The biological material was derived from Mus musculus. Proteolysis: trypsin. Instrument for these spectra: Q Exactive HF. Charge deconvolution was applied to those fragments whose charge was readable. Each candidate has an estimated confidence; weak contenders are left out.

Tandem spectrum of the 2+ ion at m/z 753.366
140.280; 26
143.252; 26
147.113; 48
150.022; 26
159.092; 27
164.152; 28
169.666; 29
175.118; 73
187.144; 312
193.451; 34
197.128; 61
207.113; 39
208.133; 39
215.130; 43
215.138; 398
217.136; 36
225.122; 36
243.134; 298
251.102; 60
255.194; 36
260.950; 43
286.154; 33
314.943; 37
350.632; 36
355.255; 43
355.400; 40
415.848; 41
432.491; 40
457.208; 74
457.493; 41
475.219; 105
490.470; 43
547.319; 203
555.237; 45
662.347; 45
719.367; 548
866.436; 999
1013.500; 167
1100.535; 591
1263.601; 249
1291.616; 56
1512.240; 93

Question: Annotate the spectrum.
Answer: {"y(1) +R": 175.118, "y(5)": 547.319, "y(6) +D": 662.347, "y(7) +G": 719.367, "y(8) +F": 866.436, "y(9) +F": 1013.500, "y(10) +S": 1100.535, "y(11) +Y": 1263.601, "b(2) +EL": 243.134, "b(2)-18": 225.122, "b(4)-18": 475.219, "a(2)": 215.138, "int(YS)": 251.102}

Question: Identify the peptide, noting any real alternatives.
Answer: ELYSFFGDSLATR (0.99)

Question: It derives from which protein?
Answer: TAF6-like RNA polymerase II p300/CBP-associated factor-associated factor 65 kDa subunit 6L (Taf6l, Q8R2K4), residues 442 to 454.

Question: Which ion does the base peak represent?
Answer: Assignment for m/z 866.436: y(8), i.e. the last 8 residues (FGDSLATR), charge 1+.

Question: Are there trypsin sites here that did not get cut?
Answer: It has none.